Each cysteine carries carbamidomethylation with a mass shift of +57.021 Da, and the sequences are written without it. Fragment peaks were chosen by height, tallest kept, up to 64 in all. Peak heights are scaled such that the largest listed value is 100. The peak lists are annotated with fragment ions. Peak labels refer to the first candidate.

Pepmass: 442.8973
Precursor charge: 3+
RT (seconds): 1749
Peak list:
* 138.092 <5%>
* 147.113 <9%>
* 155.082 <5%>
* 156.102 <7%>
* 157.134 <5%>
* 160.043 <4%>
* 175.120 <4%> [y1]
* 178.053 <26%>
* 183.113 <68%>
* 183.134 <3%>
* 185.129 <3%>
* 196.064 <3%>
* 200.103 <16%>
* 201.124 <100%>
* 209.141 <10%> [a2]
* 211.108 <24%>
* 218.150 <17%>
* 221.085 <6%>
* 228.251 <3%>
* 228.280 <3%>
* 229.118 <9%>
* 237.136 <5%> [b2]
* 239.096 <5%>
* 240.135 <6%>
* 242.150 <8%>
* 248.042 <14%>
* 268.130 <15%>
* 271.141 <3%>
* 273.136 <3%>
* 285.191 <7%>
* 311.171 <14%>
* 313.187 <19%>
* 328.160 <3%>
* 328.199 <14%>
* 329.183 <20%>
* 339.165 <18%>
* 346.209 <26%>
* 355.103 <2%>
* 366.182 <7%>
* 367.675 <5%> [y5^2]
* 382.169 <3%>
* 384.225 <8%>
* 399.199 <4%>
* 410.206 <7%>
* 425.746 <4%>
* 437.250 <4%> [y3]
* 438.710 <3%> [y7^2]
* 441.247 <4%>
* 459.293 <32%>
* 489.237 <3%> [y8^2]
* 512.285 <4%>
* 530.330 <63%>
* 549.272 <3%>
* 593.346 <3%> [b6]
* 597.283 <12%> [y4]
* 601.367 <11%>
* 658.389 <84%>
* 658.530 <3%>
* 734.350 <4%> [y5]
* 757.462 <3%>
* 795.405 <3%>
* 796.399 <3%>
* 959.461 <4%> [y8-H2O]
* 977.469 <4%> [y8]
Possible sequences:
* HVLTAAHCVYR | 90%
Modified residues: only the fixed ones | Calculated monoisotopic mass: 1325.6663 Da | Precursor error: +2.9 ppm | Bond coverage: 7 of 10 | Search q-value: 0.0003 | Measured neutral mass: 1325.670 Da | Order taken from the database: H1-V2, V9-Y10

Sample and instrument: Source species: Temnothorax nylanderi. Haemolymph in ammonium bicarbonate, reduced (DTT), alkylated (iodoacetamide), LysC/trypsin digested, C18 StageTip; nanoLC 50 cm C18, 90 min gradient, Orbitrap Exploris 480 Top20 DDA with HCD. Enzyme used for proteolysis: trypsin. Fragmentation was carried out by HCD.